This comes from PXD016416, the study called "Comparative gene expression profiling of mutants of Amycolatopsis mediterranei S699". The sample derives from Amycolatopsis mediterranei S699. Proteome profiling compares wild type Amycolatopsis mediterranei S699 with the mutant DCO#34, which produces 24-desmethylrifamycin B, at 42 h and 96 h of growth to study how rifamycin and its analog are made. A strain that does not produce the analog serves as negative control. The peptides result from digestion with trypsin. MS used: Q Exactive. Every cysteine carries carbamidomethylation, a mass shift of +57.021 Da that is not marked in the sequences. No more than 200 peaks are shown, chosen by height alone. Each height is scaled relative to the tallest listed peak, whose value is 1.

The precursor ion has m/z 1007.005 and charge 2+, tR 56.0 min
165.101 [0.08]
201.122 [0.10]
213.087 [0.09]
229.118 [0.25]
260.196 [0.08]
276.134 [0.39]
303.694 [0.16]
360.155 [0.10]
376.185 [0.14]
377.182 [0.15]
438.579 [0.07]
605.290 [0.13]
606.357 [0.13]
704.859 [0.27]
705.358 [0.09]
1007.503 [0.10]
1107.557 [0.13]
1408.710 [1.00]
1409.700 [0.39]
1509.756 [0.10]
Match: DLFQTPGFGDTIDFAQIK 0.90
Formula: C93H137N21O29; Calculated monoisotopic mass: 2011.9891 Da; Intensity explained: 75%; Bonds covered: 7 of 17; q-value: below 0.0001; Protein: Glutathione S-transferase (RAM_22090, A0A9R0U9Q5); Position in protein: 253-270
Ions assigned: 260.196 = y2 | 606.357 = y5 | 1107.557 = y10 | 1408.710 = y13 | 704.859 = y13²⁺ | 1509.756 = y14 | 229.118 = b2 | 376.185 = b3 | 605.290 = b5 | 201.122 = a2 | 276.134 = internal FQ | 377.182 = internal FQT | 705.358 = y13²⁺+i